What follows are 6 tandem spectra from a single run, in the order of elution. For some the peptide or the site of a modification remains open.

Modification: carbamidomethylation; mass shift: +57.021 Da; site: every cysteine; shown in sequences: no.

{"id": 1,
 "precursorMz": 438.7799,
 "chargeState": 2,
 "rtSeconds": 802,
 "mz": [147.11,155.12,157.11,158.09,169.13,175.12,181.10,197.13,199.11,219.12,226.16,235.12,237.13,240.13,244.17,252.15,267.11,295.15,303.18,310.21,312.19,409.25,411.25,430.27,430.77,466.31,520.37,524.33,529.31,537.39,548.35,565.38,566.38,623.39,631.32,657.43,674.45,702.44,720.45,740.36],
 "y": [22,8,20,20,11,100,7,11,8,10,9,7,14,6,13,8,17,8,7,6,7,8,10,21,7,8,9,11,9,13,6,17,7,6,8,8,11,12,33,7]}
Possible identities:
#1 RPVIVHR 0.99
Mods: none | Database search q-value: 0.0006 | Observed mass: 875.545 Da | Stretches of unproven order: none
Identified fragments:
y1-H2O 157.11
y1-NH3 158.09
PV-CO internal 169.13
y1 175.12
PV internal 197.13
b2-NH3 237.13
y2-NH3 295.15
y3 411.25
p-NH3²⁺ 430.27
b4 466.31
y4 524.33
b5-NH3 548.35
b5 565.38
y5 623.39
b6 702.44
y6 720.45

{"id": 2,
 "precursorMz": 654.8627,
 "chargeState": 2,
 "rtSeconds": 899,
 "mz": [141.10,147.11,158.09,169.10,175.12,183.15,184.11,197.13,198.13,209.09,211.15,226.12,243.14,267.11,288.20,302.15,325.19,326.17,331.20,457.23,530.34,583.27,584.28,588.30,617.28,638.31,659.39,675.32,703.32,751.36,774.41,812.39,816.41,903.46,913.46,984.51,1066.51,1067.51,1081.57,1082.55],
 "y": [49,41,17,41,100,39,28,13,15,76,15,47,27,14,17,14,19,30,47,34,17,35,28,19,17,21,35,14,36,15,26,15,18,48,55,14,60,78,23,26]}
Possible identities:
#1 NIVQDLPPTPSK 0.55
#2 RAPPWREGLAR 0.05
Different peptides fit this precursor.
Observed mass: 1307.711 Da
Identified fragments under the best match:
y1 147.11
y3 331.20
y10 1081.57

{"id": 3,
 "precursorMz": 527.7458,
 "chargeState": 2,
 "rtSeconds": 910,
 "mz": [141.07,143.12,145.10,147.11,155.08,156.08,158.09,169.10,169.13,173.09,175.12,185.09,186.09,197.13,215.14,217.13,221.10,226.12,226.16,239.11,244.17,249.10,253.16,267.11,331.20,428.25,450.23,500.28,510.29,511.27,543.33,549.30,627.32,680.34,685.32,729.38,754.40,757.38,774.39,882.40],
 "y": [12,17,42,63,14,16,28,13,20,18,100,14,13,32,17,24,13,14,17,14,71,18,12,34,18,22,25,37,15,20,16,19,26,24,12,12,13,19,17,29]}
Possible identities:
#1 TASDMVSTSR 0.99
Mods: none | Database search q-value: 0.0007 | Observed mass: 1053.477 Da | Stretches of unproven order: T1-A2, S3-D4, S7-S9
Identified fragments:
a2 145.10
b2-H2O 155.08
y1-NH3 158.09
b2 173.09
y1 175.12
y4 450.23
y5 549.30
y6 680.34
y8 882.40

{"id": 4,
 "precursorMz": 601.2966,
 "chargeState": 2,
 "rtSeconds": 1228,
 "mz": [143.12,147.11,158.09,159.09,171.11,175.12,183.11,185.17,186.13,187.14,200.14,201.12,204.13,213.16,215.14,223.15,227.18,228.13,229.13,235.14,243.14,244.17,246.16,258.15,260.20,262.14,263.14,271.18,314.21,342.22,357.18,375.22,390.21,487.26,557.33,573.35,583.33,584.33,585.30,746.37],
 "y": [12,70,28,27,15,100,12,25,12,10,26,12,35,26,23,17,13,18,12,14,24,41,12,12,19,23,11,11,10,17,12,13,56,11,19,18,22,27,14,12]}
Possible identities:
#1 NIPMSAGPSEAK 0.90
Mods: none | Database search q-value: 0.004 | Observed mass: 1200.579 Da | Stretches of unproven order: N1-I2, P3-M4, S5-A11
Identified fragments:
y1 147.11
a2 200.14
y2-NH3 201.12
b2 228.13
y8 746.37

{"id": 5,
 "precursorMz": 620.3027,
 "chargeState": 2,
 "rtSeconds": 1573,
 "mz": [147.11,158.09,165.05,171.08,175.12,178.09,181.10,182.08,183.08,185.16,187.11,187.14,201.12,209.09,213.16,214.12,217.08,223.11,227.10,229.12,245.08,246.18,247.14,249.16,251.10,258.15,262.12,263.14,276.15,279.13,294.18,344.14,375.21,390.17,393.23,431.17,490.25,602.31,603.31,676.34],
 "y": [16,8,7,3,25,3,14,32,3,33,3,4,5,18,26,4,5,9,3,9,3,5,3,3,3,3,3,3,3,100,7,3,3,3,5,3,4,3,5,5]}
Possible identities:
#1 AEANQHVVDEK 0.70
Observed mass: 1238.591 Da
Identified fragments:
y1 147.11
y2-H2O 258.15
y2 276.15
y4 490.25

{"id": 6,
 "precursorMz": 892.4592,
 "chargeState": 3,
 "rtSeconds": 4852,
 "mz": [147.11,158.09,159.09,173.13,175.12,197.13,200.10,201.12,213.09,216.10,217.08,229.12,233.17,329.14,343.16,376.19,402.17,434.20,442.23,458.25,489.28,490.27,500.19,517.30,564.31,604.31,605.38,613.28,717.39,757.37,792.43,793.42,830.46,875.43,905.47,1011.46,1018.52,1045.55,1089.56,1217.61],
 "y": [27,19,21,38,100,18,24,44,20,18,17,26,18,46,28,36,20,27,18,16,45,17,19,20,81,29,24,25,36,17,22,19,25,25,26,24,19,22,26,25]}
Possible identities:
#1 LLEEVQACFSRPPSVVVSCAGITR 0.60
Observed mass: 2674.356 Da
Identified fragments:
y1-NH3 158.09
y1 175.12
y5 517.30
y15²⁺ 793.42

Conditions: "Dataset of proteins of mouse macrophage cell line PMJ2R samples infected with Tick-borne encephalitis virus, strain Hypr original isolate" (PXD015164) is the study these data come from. Organisms in this study: Mus musculus and Tick-borne encephalitis virus. Label-free shotgun proteomics of the mouse macrophage cell line PMJ2R infected with tick-borne encephalitis virus strain Hypr, compared with uninfected control cells. Cells were harvested at 2 and 6 days post infection to compare early and late stages of infection with their time-matched controls. Recorded for this sample: strain: PMJ2R macrophage cell line; material: cells; treatment: uninfected control; time: 2 days post infection; medium: RPMI 1640 with 10% fetal bovine serum. Digestion was done with trypsin. The instrument in this experiment was Q Exactive.